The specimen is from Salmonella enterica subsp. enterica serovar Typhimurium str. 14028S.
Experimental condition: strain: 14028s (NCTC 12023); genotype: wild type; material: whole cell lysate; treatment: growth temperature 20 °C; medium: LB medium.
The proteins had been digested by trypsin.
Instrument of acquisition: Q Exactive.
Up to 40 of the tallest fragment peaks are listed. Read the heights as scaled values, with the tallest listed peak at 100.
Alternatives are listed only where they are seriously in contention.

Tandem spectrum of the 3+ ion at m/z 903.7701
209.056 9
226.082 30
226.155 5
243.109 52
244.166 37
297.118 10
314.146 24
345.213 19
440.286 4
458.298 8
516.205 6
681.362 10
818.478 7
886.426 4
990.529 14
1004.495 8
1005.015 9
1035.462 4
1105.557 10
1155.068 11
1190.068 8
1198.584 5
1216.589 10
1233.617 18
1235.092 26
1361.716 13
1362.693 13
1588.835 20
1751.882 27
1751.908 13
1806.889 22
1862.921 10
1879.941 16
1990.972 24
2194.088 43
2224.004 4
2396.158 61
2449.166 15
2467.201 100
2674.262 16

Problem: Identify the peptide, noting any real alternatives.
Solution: NQASDWQQYNIKQDGDNFVLTPK [99%]

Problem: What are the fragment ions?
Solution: {"2467.20": "y21+", "2396.16": "y20+", "243.11": "b2+", "2194.09": "y18+", "244.17": "y2+", "226.08": "b2-NH3+", "1990.97": "y17-NH3+", "314.15": "b3+", "1588.84": "y14+", "345.21": "y3+", "1233.62": "y11+", "1879.94": "y16+", "2449.17": "y21-H2O+", "990.53": "y9+", "1361.72": "y12+", "1751.91": "y15+", "1155.07": "y19++", "297.12": "b3-NH3+", "1105.56": "y10+", "681.36": "y12++", "1862.92": "y16-NH3+", "1216.59": "y11-NH3+", "1190.07": "y20-NH3++", "458.30": "y4+", "818.48": "y7+", "516.21": "b5+", "1198.58": "y20++", "226.16": "y2-H2O+", "440.29": "y4-H2O+"}